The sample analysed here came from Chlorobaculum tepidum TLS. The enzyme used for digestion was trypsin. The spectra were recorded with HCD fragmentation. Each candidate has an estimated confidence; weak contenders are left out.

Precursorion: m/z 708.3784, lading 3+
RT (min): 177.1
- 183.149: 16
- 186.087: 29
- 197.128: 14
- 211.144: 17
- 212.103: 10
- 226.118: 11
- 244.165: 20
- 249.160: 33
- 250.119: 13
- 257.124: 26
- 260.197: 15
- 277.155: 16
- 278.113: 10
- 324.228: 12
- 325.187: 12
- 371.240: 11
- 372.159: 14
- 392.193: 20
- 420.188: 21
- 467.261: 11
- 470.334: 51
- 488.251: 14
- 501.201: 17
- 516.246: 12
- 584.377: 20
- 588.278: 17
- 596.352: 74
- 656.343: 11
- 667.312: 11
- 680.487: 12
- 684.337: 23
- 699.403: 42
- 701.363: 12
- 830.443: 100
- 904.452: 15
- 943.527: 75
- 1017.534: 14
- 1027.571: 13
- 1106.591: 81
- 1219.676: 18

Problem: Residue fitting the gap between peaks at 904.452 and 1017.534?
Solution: The difference is 113.082, which corresponds to leucine or isoleucine (L/I), residue mass 113.084.

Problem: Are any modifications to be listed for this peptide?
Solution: No, nothing to report.

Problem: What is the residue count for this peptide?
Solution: Residues: 19.

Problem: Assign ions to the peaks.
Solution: 260.197: y2; 470.334: y4; 584.377: y5; 699.403: y6; 830.443: y7; 943.527: y8; 1106.591: y9; 1219.676: y10; 257.124: b3; 420.188: b4; 904.452: b9; 1017.534: b10; 516.246: b5-17; 701.363: b7-18; 392.193: a4; 183.149: internal PL-28; 186.087: internal AN; 211.144: internal PL; 212.103: internal NP; 249.160: internal YL-28; 250.119: internal NY-28; 277.155: internal YL; 278.113: internal NY; 324.228: internal PLL; 325.187: internal NPL

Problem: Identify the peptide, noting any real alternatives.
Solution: AANYLSVGQIYLMDNPLLK
Probability: 0.99
Other candidates: none close